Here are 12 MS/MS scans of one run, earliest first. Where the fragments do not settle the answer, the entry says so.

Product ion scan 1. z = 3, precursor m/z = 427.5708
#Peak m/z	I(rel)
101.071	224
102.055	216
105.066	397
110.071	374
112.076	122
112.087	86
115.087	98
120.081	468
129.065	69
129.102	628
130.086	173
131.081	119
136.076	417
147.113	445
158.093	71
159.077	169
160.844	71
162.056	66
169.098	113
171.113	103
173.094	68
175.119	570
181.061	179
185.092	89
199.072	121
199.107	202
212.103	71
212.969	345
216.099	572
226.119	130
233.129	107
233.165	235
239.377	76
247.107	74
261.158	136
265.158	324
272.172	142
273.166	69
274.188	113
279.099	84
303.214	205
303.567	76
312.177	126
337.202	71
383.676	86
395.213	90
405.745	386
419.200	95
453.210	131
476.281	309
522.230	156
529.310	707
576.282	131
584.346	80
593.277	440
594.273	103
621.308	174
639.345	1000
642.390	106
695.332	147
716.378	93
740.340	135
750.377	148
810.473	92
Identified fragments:
mz,ion
175.119,y(1) +R
303.214,y(2) +K
529.310,y(4) +PE
265.158,y(4)++
642.390,y(5) +L
405.745,y(7)++ +PA
453.210,b(5)-H2O
101.071,a(1)
158.093,a(2)
102.055,immonium E
112.087,immonium R-NH3
Proposed sequence: QGSPTPALPEKR [good]
Monoisotopic mass: 1279.6884 Da; Backbone bonds with an ion: 5 of 11; From protein: Tensin-1 (TNS1, Q9GLM4)

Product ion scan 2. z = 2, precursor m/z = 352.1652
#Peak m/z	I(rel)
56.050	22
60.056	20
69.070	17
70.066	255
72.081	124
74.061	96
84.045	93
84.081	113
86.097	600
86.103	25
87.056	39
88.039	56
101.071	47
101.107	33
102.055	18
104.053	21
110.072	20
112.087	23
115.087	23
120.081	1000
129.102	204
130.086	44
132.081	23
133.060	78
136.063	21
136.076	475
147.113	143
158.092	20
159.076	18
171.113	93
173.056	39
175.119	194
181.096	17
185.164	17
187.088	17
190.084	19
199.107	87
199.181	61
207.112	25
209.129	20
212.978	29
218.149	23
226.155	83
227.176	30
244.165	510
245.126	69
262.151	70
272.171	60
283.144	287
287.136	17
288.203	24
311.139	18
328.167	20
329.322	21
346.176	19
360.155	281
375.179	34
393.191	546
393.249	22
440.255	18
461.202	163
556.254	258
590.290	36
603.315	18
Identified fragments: no ion series assigned
Proposed sequence: unidentified

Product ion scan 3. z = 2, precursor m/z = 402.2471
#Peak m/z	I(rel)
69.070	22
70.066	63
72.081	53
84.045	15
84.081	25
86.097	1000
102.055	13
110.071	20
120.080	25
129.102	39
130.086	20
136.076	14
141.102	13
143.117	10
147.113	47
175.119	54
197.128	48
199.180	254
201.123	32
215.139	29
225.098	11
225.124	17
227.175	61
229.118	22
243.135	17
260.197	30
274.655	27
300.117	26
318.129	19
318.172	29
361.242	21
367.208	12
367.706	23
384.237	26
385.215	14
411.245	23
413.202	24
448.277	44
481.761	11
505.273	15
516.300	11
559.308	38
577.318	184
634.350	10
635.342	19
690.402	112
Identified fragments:
mz,ion
147.113,y(1) +K
260.197,y(2) +L
361.242,y(3) +T
448.277,y(4) +S
577.318,y(5) +E
690.402,y(6) +L
227.175,b(2) +IL
129.102,y(1)-H2O
130.086,y(1)-NH3
559.308,y(5)-H2O
199.180,a(2)
197.128,int(TL-H2O)
215.139,int(TL)
225.124,int(LE-H2O)
243.135,int(LE)
300.117,int(EST-H2O)
318.129,int(EST)
84.045,immonium E-H2O
84.081,immonium K-NH3
86.097,immonium L/I
102.055,immonium E
Proposed sequence: ILESTLK [good]
Monoisotopic mass: 802.4800 Da; Backbone bonds with an ion: 6 of 6

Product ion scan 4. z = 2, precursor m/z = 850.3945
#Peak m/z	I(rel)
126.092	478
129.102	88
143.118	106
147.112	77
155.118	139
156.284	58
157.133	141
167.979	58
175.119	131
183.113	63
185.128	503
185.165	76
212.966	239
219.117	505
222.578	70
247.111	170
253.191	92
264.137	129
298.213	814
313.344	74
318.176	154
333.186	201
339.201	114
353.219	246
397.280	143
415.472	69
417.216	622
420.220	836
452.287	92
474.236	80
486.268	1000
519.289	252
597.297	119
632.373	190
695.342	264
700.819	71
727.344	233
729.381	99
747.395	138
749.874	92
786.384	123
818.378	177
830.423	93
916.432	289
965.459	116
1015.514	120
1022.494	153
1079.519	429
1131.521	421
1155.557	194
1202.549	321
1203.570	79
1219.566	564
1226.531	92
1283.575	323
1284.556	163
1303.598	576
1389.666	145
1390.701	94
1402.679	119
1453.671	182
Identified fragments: no ion series assigned
Proposed sequence: unidentified
Some peaks fit a peptide that may have been co-isolated: ALLVTASQC(pam)QQPAGNK, 2+, precursor 850.45. Ions: y(1) 147.112, b(2) 185.128, b(3) 298.213, y(3) 318.176, b(4) 397.280, y(5) 486.268, y(8) 916.432, y(10) 1131.521, y(12) 1303.598, y(13) 1402.679

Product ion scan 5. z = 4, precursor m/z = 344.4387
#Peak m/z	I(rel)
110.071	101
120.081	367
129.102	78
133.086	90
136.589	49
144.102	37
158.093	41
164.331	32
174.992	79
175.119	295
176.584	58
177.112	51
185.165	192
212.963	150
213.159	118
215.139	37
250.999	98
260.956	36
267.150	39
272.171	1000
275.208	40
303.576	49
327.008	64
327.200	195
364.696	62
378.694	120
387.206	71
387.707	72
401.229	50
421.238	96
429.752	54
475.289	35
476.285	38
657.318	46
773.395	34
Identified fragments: no ion series assigned
Proposed sequence: none found

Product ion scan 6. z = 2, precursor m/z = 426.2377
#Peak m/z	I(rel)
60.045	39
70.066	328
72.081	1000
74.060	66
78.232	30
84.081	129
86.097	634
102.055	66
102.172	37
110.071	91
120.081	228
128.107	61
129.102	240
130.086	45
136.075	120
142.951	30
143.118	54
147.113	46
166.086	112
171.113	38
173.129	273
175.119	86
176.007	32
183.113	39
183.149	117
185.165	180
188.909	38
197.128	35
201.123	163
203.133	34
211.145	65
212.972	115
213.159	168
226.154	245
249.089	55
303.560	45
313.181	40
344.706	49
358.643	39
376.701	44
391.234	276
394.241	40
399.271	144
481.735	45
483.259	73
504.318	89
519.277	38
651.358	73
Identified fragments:
mz,ion
166.086,y(1) +F
391.234,y(3) +PK
504.318,y(4) +I
651.358,y(5) +M(ox)
376.701,y(6)++ +T
201.123,b(2) +VT
344.706,y(6)-CH4SO++
183.113,b(2)-H2O
173.129,a(2)
394.241,p-CH4SO++
183.149,int(IP-CO)
211.145,int(IP)
226.154,int(PK)
249.089,int(TM(ox))
70.066,immonium P
72.081,immonium V
74.060,immonium T
84.081,immonium K-NH3
86.097,immonium L/I
120.081,immonium F
Proposed sequence: VTM(ox)IPKF [fair]

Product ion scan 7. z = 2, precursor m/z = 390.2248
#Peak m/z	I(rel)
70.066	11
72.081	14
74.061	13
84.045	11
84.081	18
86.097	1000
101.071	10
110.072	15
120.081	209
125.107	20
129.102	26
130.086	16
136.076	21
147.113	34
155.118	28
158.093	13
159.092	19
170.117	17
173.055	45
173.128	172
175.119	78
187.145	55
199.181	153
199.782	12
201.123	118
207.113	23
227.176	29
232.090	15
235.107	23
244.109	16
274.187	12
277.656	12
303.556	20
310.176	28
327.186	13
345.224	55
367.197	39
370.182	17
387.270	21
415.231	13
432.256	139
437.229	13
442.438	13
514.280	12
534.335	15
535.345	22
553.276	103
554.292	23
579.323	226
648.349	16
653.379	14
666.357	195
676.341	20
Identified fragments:
mz,ion
175.119,y(1) +R
345.224,y(3) +GL
432.256,y(4) +S
579.323,y(5) +F
666.357,y(6) +S
201.123,b(2) +LS
158.093,y(1)-NH3
415.231,y(4)-NH3
648.349,y(6)-H2O
173.128,a(2)
207.113,int(SF-CO)
235.107,int(SF)
86.097,immonium L/I
120.081,immonium F
Proposed sequence: LSFSGLR [good]
Monoisotopic mass: 778.4337 Da; Backbone bonds with an ion: 5 of 6

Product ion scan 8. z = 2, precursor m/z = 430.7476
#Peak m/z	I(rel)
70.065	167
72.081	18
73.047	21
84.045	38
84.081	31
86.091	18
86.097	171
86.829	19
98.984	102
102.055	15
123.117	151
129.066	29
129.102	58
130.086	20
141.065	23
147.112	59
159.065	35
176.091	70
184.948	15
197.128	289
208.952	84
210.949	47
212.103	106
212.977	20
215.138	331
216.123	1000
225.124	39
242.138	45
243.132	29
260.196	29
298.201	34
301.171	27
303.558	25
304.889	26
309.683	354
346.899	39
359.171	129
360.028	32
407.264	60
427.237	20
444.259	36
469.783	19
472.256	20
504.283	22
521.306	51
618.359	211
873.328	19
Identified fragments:
mz,ion
147.112,y(1) +K
260.196,y(2) +L
407.264,y(3) +F
521.306,y(4) +N
618.359,y(5) +P
309.683,y(5)++
243.132,b(2) +EL
129.102,y(1)-H2O
130.086,y(1)-NH3
504.283,y(4)-NH3
301.171,y(5)-NH3++
225.124,b(2)-H2O
102.055,a(1)
215.138,a(2)
359.171,int(PNF)
472.256,int(LPNF)
70.065,immonium P
84.045,immonium E-H2O
84.081,immonium K-NH3
86.097,immonium L/I
Proposed sequence: ELPNFLK [good]
Monoisotopic mass: 859.4804 Da; Backbone bonds with an ion: 5 of 6; From protein: Protein S100-A9 (S100A9, P28783)

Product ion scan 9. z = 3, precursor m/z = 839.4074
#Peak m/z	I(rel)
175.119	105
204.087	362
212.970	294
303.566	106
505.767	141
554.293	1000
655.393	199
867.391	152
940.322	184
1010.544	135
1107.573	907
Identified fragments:
mz,ion
175.119,y(1) +R
655.393,y(6)
1010.544,y(9) +PEE
505.767,y(9)++
1107.573,y(10) +P
554.293,y(10)++
867.391,b(8)
Proposed sequence: M(ox)LSASTM(ox)LVQWEPPEEPNGLVR [tentative]

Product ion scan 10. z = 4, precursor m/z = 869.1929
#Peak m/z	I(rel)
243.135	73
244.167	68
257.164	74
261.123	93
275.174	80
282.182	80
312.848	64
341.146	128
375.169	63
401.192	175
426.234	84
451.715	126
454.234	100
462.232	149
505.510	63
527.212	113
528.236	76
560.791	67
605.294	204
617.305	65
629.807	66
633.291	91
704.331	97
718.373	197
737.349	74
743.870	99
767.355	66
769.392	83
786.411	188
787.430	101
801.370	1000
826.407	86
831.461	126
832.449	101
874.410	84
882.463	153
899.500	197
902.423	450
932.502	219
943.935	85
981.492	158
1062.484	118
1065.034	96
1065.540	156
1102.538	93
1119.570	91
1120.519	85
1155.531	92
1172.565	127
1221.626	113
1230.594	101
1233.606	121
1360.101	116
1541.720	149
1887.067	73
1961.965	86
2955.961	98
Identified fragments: no ion series assigned
Proposed sequence: unidentified

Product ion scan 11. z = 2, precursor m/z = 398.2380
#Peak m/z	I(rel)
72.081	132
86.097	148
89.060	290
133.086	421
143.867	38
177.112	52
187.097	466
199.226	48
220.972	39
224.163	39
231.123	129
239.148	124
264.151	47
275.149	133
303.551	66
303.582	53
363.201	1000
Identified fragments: no ion series assigned
Proposed sequence: unidentified

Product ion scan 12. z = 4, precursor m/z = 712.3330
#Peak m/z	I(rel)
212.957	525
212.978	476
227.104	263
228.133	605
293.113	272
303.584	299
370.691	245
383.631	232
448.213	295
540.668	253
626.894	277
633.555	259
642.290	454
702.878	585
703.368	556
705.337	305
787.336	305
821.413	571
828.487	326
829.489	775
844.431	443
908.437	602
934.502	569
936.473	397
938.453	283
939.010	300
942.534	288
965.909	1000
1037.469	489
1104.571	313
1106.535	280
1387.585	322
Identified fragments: no ion series assigned
Proposed sequence: unknown

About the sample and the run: The sample was prepared from Bos taurus. Recorded for this sample: strain: German Holstein; material: kidney cortex and medulla; medium: total mixed ration, 15% crude protein. For digestion, trypsin was used. Note that the instrument was Q Exactive HF.